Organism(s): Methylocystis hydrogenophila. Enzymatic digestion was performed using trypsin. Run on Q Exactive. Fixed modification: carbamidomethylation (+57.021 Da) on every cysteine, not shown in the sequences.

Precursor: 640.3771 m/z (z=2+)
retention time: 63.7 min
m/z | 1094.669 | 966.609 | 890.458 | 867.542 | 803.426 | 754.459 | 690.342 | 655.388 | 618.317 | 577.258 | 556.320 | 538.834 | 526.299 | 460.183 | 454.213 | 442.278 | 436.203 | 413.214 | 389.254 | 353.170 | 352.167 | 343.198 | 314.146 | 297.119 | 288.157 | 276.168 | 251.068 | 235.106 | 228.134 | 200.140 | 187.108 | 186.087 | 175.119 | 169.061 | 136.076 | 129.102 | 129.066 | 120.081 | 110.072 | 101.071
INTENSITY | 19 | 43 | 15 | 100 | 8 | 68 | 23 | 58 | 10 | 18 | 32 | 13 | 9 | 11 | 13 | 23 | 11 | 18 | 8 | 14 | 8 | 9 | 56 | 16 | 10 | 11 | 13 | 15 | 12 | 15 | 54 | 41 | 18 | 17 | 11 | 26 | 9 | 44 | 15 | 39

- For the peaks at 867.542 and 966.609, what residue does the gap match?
  Subtraction gives 99.067, which matches the residue mass of valine (V) (99.068).

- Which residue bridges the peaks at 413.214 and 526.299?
  The peaks are 113.085 apart, matching leucine or isoleucine (L/I) with residue mass 113.084.

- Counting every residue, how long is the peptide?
  12 residues.

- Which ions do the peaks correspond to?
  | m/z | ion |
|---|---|
| 101.071 | Q immonium |
| 169.061 | b2-17 |
| 175.119 | y1 |
| 186.087 | b2 |
| 200.140 | int QV-28 |
| 228.134 | int QV |
| 297.119 | b3-17 |
| 314.146 | b3 |
| 413.214 | b4 |
| 442.278 | y4 |
| 526.299 | b5 |
| 556.320 | y5 |
| 655.388 | y6 |
| 754.459 | y7 |
| 867.542 | y8 |
| 966.609 | y9 |
| 1094.669 | y10 |

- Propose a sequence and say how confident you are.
  GQQVLVVNPIGR (prob. 99%)

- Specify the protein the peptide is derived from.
  YmdB family metallophosphoesterase (F7D13_11950, A0ABX6EIR1, Methylocystis rosea), residues 114 to 125; it is shared, with other genes numbering 1.

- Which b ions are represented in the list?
  b2, b3, b4 and b5.

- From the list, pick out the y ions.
  y1, y4, y5, y6, y7, y8, y9 and y10.

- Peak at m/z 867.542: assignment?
  At m/z 867.542 the ion is y8, which denotes the last 8 residues (LVVNPIGR), charge 1+.